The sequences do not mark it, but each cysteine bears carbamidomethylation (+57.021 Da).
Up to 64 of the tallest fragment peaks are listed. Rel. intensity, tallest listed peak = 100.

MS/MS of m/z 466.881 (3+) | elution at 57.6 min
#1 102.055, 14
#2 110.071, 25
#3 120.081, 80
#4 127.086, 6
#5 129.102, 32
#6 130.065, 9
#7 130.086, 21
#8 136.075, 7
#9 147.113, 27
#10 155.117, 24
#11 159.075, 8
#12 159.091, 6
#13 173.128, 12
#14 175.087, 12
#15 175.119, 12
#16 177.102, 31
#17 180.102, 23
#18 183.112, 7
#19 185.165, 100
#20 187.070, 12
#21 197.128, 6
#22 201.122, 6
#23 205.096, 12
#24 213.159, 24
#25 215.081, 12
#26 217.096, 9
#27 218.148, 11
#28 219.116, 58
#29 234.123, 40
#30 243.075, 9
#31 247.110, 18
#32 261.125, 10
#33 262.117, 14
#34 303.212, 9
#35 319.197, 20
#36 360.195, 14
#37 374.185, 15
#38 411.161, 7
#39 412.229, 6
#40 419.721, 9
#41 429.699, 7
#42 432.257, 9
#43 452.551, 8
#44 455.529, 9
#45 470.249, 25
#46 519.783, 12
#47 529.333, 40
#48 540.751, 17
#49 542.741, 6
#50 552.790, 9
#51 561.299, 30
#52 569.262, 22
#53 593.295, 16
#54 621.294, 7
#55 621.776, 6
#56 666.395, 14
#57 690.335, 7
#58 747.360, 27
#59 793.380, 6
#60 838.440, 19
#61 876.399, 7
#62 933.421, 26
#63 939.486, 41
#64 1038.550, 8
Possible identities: {"NFGFGEGEEERK": "99%"}
Mods: none
Calculated monoisotopic mass: 1397.6212 Da
Bonds covered: 10 of 11
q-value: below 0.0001
Protein match: Solute carrier family 13 member 2 (Slc13a2, Q9ES88)
Position in protein: 292-303
Order not shown by the fragments: N1-F2
Ion assignments: y1 147.113 | y2 303.212 | y3 432.257 | y4 561.299 | y5 690.335 | y6 747.360 | y6++ 374.185 | y7 876.399 | y8 933.421 | y9++ 540.751 | y10++ 569.262 | b2 262.117 | y1-H2O 129.102 | y1-NH3 130.086 | y7-H2O++ 429.699 | a2 234.123 | immonium E 102.055 | immonium F 120.081
Looks chimeric with: VIM[Oxidation]VTGDHPITAK (3+), giving b2 213.159 | y2 218.148 | y3 319.197 | b3 360.195 | y5 529.333 | y6 666.395 | y8 838.440 | y9 939.486 | y10 1038.550

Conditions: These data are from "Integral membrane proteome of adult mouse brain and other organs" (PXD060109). The sample was sourced from Mus musculus. Conditions of this sample: genotype: wild type; material: intestine; extract: integral membrane fraction (carbonate-extracted); time: adult. Proteolysis was carried out with trypsin.